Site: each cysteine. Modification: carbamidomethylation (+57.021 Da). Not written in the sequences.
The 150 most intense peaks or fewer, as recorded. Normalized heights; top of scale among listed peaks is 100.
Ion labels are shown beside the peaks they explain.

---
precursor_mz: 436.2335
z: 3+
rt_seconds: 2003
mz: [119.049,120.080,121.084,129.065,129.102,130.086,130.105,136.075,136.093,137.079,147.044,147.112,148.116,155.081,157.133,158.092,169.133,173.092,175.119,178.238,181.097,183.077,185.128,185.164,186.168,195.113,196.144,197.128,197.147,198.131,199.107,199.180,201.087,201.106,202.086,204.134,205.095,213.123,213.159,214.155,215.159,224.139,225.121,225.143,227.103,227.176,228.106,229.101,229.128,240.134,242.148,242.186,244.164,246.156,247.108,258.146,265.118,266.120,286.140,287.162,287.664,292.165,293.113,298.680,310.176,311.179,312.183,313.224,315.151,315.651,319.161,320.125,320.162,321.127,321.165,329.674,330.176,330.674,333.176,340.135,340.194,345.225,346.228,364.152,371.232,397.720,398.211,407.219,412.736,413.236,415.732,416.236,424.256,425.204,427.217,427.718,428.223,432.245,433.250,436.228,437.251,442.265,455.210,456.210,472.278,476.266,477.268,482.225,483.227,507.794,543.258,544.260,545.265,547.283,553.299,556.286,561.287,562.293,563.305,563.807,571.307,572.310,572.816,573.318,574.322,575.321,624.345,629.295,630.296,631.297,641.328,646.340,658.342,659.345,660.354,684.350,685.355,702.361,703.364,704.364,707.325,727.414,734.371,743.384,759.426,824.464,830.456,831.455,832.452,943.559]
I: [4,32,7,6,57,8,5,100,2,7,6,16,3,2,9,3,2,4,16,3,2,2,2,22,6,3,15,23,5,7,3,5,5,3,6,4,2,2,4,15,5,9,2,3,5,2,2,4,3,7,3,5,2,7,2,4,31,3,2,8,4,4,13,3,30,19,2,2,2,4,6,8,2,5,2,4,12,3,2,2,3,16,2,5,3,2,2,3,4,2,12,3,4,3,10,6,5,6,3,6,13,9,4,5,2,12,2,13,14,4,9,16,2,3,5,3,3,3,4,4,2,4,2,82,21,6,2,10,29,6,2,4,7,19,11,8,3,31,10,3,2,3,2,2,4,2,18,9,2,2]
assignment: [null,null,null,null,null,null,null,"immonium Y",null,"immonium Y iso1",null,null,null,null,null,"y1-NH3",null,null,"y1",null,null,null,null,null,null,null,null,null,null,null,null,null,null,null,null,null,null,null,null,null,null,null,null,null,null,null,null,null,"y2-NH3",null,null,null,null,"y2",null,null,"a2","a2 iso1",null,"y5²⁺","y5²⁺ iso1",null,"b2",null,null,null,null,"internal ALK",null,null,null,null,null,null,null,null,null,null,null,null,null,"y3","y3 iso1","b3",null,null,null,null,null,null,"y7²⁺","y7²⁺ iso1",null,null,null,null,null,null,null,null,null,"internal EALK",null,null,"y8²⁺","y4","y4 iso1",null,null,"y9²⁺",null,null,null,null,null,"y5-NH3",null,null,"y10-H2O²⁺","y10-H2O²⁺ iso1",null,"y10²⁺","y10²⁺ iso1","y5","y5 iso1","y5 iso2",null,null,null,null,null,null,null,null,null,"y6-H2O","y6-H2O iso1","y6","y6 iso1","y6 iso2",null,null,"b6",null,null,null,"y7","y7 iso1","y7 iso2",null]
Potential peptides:
- YEALKEPMVAR (near certain)
Mods: none
Matched intensity: 40%
Cleavages seen: 10 of 10
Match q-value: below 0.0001
Protein match: Spectrin alpha chain, non-erythrocytic 1 (Sptan1, P16546)
Taxon: Mus musculus
Measured neutral mass: 1305.679 Da
Order taken from the database: none

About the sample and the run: The sample under study is from Mus musculus. Conditions of this sample: strain: C57; material: sensorimotor cortex homogenate; treatment: alpha-synuclein preformed fibrils; time: 3 months post-injection; extract: phosphopeptide enrichment (PolyMAC). For digestion, trypsin was used. Note that the data were acquired on Orbitrap Fusion Lumos with HCD fragmentation.